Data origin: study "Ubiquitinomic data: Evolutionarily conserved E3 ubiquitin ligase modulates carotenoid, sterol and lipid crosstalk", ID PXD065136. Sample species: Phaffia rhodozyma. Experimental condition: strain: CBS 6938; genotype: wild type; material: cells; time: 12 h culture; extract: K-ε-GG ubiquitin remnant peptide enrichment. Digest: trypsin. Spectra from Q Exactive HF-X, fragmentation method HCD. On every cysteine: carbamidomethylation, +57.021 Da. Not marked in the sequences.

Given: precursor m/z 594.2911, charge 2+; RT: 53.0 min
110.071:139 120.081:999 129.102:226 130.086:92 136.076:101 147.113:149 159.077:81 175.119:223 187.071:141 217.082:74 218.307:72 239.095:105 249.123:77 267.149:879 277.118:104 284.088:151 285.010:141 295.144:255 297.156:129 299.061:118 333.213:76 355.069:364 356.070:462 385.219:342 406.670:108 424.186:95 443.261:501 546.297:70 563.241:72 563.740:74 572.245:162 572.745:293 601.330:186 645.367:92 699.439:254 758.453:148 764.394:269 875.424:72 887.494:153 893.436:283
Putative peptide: FFEYGTPAQK - secure
PTMs: none | Molecular formula: C57H78N12O16 | Precursor error: +1.5 ppm | Intensity explained: 54% | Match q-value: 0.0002 | Observed mass: 1186.568 Da | Order taken from the database: G5-T6, P7-Q9
Interpreted peaks: 120.081: imm F | 129.102: y1-H2O | 130.086: y1-NH3 | 136.076: imm Y | 147.113: y1 | 159.077: GT internal | 249.123: FE-CO internal | 267.149: a2 | 277.118: FE internal | 295.144: b2 | 297.156: PAQ internal | 424.186: b3 | 443.261: y4 | 601.330: y6 | 764.394: y7 | 875.424: y8-H2O | 893.436: y8